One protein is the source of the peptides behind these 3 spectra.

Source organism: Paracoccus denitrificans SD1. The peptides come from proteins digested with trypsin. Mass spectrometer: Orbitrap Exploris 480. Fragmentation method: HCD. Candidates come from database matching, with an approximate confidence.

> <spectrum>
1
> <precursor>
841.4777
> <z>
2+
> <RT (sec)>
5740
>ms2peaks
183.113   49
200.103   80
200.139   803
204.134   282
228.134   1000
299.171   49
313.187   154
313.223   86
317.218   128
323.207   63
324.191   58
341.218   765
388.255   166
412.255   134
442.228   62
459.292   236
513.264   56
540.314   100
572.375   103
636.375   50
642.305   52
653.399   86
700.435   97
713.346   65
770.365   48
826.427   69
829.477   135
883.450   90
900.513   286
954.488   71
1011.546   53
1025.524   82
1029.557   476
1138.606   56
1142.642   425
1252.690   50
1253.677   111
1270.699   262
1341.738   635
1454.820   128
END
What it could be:
1. NLIAQLEAEQIAALGK 0.99
Interpreted peaks:
mz,ion
204.134,y2
317.218,y3
388.255,y4
459.292,y5
572.375,y6
700.435,y7
829.477,y8
900.513,y9
1029.557,y10
1142.642,y11
1270.699,y12
1341.738,y13
1454.820,y14
228.134,b2
341.218,b3
412.255,b4
540.314,b5
653.399,b6
1011.546,y10-H2O
1252.690,y12-H2O
1253.677,y12-NH3
323.207,b3-H2O
324.191,b3-NH3
636.375,b6-NH3
200.139,a2
313.223,a3
200.103,internal AQ
313.187,internal IAQ
442.228,internal AQLE

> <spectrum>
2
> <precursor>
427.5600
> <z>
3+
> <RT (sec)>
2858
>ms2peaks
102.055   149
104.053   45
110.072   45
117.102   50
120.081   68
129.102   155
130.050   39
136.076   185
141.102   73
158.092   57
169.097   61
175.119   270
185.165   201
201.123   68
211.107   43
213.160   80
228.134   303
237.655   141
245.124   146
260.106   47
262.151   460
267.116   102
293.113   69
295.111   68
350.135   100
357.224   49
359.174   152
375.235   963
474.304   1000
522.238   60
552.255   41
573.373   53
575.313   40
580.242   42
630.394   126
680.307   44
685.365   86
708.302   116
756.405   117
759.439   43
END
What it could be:
1. VQMYEGVVISR 0.99
Interpreted peaks:
mz,ion
175.119,y1
262.151,y2
375.235,y3
474.304,y4
237.655,y4++
573.373,y5
630.394,y6
759.439,y7
228.134,b2
359.174,b3
522.238,b4
708.302,b6
158.092,y1-NH3
245.124,y2-NH3
357.224,y3-H2O
211.107,b2-NH3
680.307,a6
185.165,internal VI-CO
201.123,internal IS
213.160,internal VI
260.106,internal QM
267.116,internal MY-CO
293.113,internal YE
295.111,internal MY
350.135,internal YEG
102.055,imm(E)
104.053,imm(M)
136.076,imm(Y)

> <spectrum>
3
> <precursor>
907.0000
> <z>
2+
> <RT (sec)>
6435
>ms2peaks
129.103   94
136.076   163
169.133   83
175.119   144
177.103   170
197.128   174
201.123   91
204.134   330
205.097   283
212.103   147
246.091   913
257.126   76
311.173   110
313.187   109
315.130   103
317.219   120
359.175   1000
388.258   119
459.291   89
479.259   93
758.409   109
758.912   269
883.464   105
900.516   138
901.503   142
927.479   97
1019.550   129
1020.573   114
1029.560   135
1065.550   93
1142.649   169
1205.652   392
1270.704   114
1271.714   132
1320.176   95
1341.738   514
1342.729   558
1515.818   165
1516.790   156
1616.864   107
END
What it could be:
1. MNLIAQLEAEQIAALGK 0.99
Interpreted peaks:
mz,ion
204.134,y2
317.219,y3
388.258,y4
459.291,y5
900.516,y9
1029.560,y10
1142.649,y11
1270.704,y12
1341.738,y13
246.091,b2
359.175,b3
129.103,y1-H2O
313.187,internal IAQ
1271.714,y12 13C
1342.729,y13 13C

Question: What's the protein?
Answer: Large ribosomal subunit protein bL19 (rplS, A1B8V6).

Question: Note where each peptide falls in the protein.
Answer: MNLIAQLEAEQIAALGK (1-17), NLIAQLEAEQIAALGK (2-17), VQMYEGVVISR (42-52).

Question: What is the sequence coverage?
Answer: 28 of 126 residues; coverage 22%.